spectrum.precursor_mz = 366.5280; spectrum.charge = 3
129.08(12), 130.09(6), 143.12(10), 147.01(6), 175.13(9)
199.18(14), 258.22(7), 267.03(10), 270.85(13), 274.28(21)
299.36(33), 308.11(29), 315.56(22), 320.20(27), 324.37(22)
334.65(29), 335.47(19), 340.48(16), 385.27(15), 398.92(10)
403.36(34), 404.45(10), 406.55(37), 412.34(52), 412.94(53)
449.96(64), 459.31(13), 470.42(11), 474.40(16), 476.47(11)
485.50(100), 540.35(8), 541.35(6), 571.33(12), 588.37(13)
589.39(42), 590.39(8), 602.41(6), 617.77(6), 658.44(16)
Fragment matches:
- 175.13: y1 +R
- 274.28: y2 +V
- 403.36: y3 +E
- 320.20: y5²⁺ +VH
- 406.55: y6²⁺ +D[Carbamidomethyl]
- 449.96: y7²⁺ +S
- 485.50: y8²⁺ +A
- 459.31: b4
- 412.94: b7²⁺ +VHE
- 385.27: y3-H2O
- 270.85: y4²⁺ or b5-H2O²⁺
- 404.45: y3 M+1
Candidates, best first:
1) KASD[Carbamidomethyl]VHEVR | fairly confident
Modifications: carbamidomethylation on D4 | Molecular formula: C45H76N16O16 | Precursor error: -0.3 ppm | From protein: Pyruvate kinase PKM (PKM, P14618) | Residues: 247-255 | Precursor neutral mass: 1096.562 Da | Order not shown by the fragments: V5-H6

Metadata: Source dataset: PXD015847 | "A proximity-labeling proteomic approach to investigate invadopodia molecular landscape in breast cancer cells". The sample was sourced from Homo sapiens. The digest was prepared with trypsin. The instrument was LTQ Orbitrap Velos. MS2 resolution: low (0.5 m/z tolerance).